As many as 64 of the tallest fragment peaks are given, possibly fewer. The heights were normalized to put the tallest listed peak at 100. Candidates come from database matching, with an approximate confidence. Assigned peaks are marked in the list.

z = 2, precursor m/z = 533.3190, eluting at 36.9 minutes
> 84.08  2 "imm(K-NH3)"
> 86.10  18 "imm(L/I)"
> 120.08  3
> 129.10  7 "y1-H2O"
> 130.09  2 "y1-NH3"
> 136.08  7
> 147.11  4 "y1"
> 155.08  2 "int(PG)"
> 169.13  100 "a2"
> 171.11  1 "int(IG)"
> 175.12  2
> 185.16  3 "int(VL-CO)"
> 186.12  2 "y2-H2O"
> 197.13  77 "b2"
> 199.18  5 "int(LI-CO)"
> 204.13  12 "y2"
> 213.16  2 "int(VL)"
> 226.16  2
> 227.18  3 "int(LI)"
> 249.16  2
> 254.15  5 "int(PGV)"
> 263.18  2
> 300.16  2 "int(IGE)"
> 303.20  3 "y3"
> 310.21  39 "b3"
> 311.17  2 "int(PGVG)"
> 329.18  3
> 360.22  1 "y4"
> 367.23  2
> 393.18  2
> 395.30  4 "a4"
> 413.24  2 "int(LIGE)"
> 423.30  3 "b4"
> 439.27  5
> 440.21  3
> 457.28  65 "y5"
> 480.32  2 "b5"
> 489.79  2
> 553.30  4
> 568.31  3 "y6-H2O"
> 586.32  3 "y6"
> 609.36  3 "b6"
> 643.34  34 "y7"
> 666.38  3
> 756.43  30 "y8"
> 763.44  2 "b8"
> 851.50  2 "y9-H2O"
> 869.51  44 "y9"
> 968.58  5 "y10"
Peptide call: PVLIGEPGVGK
ID confidence: very high, 99%
Modifications: none
Elemental formula: C49H84N12O14
Calculated mass: 1064.6230 Da
Error: +0.4 ppm
Matched intensity: 92%
Bonds covered: 10 of 10
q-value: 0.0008
Precursor neutral mass: 1064.623 Da
Cleavage: one end was not made by the enzyme
Order not fixed by the main ion series: none

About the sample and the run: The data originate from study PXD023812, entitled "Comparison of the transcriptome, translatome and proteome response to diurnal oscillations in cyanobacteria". The sample analysed here came from Synechocystis sp. PCC 6803 substr. GT-I. Recorded for this sample: strain: PCC 6803 substrain GT-I; material: cells; medium: BG-11; setting: turbidostat photobioreactor, artificial day-night light regime, 7% CO2. Proteins were subjected to digestion with trypsin. Acquisition details: instrument Q Exactive HF, fragmentation HCD.